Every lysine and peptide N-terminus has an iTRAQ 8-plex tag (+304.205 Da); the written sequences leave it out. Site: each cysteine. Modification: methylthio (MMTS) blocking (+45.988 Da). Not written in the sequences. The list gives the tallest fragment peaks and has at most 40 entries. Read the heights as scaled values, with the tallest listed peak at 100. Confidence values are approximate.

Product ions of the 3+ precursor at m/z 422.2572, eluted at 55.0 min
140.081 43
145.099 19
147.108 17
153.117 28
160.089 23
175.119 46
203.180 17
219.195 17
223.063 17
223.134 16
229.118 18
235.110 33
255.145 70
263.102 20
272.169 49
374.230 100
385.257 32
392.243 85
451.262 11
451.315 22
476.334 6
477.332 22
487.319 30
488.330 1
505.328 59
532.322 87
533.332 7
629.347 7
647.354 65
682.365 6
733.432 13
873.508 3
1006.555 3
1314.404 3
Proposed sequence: SLLDFLPR
Match confidence: 0.99
Monoisotopic mass: 1263.7494 Da | Precursor mass error: +0.3 ppm | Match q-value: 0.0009 | Measured neutral mass: 1263.750 Da
Identified fragments: y1 175.119, internal LD 229.118, y2-NH3 255.145, internal DF 263.102, y2 272.169, y3 385.257, b1 392.243, a2 477.332, b2-H2O 487.319, b2 505.328, y4 532.322, y5-H2O 629.347, y5 647.354, b4 733.432, y7 873.508

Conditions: Material from Homo sapiens was analysed. Sample details: strain: Calu-3; material: cells. Digested with trypsin. Analysis was carried out on TripleTOF 5600.